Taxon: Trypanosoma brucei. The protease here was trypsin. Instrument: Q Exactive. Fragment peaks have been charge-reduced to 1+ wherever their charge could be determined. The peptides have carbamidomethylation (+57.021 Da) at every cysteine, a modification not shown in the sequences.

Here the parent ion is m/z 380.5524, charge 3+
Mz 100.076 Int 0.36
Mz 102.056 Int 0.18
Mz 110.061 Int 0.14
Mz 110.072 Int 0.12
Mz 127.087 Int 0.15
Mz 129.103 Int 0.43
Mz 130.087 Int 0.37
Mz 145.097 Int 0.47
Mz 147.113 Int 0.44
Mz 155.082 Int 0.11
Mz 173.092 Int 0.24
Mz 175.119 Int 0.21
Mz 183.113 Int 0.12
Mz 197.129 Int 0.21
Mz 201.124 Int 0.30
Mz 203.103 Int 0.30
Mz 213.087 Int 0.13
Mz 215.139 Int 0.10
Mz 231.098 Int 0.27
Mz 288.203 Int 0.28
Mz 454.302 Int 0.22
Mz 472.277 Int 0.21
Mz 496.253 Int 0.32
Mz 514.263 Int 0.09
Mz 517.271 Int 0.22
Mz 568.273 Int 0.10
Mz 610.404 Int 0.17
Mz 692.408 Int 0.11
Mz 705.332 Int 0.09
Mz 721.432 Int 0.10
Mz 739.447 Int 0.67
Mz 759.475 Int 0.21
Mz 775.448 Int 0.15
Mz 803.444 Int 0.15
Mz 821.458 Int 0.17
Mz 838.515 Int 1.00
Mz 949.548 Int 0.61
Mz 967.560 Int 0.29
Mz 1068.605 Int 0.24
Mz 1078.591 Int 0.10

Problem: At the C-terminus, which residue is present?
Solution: K, lysine.

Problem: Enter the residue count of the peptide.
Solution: A total of 10 residues.

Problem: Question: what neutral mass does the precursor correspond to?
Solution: Take the m/z, subtract 1.00728, multiply what remains by 3, and you get 1138.635 Da.

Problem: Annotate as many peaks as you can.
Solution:
102.056,immonium E
129.103,y1-H2O
130.087,y1-NH3
145.097,a2
147.113,y1
155.082,b2-H2O
173.092,b2
203.103,TE-CO internal
213.087,TE-H2O internal
231.098,TE internal
454.302,y4
514.263,EVER internal
610.404,y5
721.432,y6-H2O
739.447,y6
838.515,y7
949.548,y8-H2O
967.560,y8
1068.605,y9

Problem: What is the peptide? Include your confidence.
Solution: ATEVERPPLK
Match confidence: 0.99

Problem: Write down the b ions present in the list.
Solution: b2.

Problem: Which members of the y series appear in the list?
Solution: y1, y4, y5, y6, y7, y8 and y9.